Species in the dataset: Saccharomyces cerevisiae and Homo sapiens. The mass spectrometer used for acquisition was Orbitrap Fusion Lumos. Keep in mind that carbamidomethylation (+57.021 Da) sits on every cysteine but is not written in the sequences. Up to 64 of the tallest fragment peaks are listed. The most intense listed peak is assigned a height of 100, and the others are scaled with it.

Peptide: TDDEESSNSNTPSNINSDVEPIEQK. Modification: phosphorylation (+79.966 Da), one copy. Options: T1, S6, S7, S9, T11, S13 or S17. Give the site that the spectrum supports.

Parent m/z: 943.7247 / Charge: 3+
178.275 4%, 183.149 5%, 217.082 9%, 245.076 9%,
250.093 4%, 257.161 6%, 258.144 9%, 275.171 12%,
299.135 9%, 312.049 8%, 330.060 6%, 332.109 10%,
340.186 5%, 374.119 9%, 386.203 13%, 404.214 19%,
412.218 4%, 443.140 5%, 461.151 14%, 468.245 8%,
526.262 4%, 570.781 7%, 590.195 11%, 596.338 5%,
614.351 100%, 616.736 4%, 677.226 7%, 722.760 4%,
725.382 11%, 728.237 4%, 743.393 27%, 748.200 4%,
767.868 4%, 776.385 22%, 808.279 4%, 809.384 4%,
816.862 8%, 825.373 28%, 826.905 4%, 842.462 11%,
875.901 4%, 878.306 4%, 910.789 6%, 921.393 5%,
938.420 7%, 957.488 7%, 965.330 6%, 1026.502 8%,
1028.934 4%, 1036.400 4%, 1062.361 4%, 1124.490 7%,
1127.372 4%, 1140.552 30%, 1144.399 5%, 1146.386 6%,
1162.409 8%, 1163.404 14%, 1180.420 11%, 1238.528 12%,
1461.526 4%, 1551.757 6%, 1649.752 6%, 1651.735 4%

Agreement with y9 at 1124.490 and y10 at 1238.528 is found for S17 but not for S13. y14^2 at 825.373, b11 at 1180.420 and y10 at 1238.528 can be explained by S17 but not by T11. Compatible with y14^2 at 825.373, b11 at 1180.420 and y10 at 1238.528: S17. Not compatible: S9. Modification site S17, peptide TDDEESSNSNTPSNINS(ph)DVEPIEQK.

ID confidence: confident, 99%
Assigned peaks: 614.351 (y5) | 1140.552 (y10-98) | 825.373 (y14^2) | 743.393 (y6) | 776.385 (y14-98^2) | 404.214 (y3) | 461.151 (b4) | 1163.404 (b11-17) | 386.203 (y3-18) | 1238.528 (y10) | 275.171 (y2) | 842.462 (y7) | 725.382 (y6-18) | 590.195 (b5) | 1180.420 (b11) | 332.109 (b3) | 258.144 (y2-17) | 374.119 (int. DEE) | 299.135 (int. PSN) | 217.082 (b2) | 245.076 (int. DE) | 1026.502 (y9-98) | 1162.409 (b11-18) | 816.862 (y14-17^2) | 468.245 (int. PIEQ) | 677.226 (b6) | 570.781 (y10-98^2) | 957.488 (y8) | 1124.490 (y9) | 1551.757 (y14-98) | 1649.752 (y14) | 257.161 (y2-18) | 965.330 (b9) | 340.186 (int. EPI) | 443.140 (b4-18) | 596.338 (y5-18) | 526.262 (int. PSNIN) | 1461.526 (b14-17) | 878.306 (b8) | 826.905 (y15-98^2) | 412.218 (int. PSNI) | 875.901 (y15^2)